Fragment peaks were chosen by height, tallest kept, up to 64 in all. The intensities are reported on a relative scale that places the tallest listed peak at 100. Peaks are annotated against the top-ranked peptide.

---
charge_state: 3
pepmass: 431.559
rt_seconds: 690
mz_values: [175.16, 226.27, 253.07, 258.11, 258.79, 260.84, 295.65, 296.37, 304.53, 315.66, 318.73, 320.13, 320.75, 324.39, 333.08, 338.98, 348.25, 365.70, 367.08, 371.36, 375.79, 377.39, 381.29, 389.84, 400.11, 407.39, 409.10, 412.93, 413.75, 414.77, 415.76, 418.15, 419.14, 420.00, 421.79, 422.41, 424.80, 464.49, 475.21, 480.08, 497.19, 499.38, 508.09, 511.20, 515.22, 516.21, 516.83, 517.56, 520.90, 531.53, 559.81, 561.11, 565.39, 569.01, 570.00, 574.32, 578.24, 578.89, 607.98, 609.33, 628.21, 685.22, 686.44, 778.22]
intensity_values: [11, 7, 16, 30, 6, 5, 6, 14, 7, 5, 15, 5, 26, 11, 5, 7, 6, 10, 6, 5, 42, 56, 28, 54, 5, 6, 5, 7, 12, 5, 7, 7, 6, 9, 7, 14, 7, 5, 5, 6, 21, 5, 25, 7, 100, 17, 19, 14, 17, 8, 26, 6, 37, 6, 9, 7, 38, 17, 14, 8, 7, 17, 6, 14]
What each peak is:
175.16 → y1
253.07 → b2
258.11 → y4(2+)
333.08 → b6(2+)
389.84 → b7(2+)
400.11 → y3-H2O
418.15 → y3
480.08 → b4
497.19 → y4-H2O
515.22 → y4
516.21 → y4 isotope
520.90 → y9(2+)
559.81 → b10(2+)
578.24 → y10(2+)
628.21 → y5
685.22 → y6
778.22 → b7
Rank 1: HDLNKGLPQDR
Estimated confidence: fairly high, 90%
Matched intensity: 42%
Measured neutral mass: 1291.655 Da

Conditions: Enzyme used for proteolysis: trypsin. MS instrument: LTQ Orbitrap | fragmentation: CID. Fragments were measured at unit resolution, so match them within 0.5 m/z.